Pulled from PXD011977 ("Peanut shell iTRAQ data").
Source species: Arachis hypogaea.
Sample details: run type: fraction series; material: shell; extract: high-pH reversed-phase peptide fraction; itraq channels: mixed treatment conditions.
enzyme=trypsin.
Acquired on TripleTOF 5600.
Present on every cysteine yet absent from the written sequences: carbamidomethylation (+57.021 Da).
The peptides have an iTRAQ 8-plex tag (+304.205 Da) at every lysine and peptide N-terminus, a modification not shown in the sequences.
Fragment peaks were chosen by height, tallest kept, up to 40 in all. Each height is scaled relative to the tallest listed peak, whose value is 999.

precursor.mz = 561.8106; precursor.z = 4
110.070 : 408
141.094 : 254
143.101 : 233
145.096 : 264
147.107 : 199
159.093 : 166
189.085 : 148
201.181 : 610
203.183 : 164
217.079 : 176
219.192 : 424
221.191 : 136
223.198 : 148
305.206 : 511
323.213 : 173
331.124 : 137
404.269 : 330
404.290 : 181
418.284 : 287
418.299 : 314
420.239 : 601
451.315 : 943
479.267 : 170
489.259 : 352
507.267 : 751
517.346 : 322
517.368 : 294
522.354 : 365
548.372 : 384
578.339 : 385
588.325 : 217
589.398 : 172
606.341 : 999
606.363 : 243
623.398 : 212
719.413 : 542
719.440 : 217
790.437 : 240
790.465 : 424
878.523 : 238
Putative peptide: DSVLAFSENVPGTTAK
Probability: 0.99
Other possibilities: none in contention
Modified residues: only the fixed ones; Theoretical neutral mass: 2243.2259 Da; Share of listed intensity explained: 49%; Bonds covered: 9 of 15; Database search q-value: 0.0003; Measured neutral mass: 2243.213 Da
Identified fragments:
110.070 : 408 [n/a]
141.094 : 254 [n/a]
143.101 : 233 [n/a]
145.096 : 264 [n/a]
147.107 : 199 [n/a]
159.093 : 166 [n/a]
189.085 : 148 [int SE-CO]
201.181 : 610 [n/a]
203.183 : 164 [n/a]
217.079 : 176 [int SE]
219.192 : 424 [n/a]
221.191 : 136 [n/a]
223.198 : 148 [n/a]
305.206 : 511 [n/a]
323.213 : 173 [n/a]
331.124 : 137 [int SEN]
404.269 : 330 [n/a]
404.290 : 181 [n/a]
418.284 : 287 [n/a]
418.299 : 314 [n/a]
420.239 : 601 [b1]
451.315 : 943 [y1]
479.267 : 170 [n/a]
489.259 : 352 [b2-H2O]
507.267 : 751 [b2]
517.346 : 322 [n/a]
517.368 : 294 [n/a]
522.354 : 365 [y2]
548.372 : 384 [n/a]
578.339 : 385 [a3]
588.325 : 217 [b3-H2O]
589.398 : 172 [n/a]
606.341 : 999 [b3]
606.363 : 243 [n/a]
623.398 : 212 [y3]
719.413 : 542 [b4]
719.440 : 217 [n/a]
790.437 : 240 [n/a]
790.465 : 424 [b5]
878.523 : 238 [y6]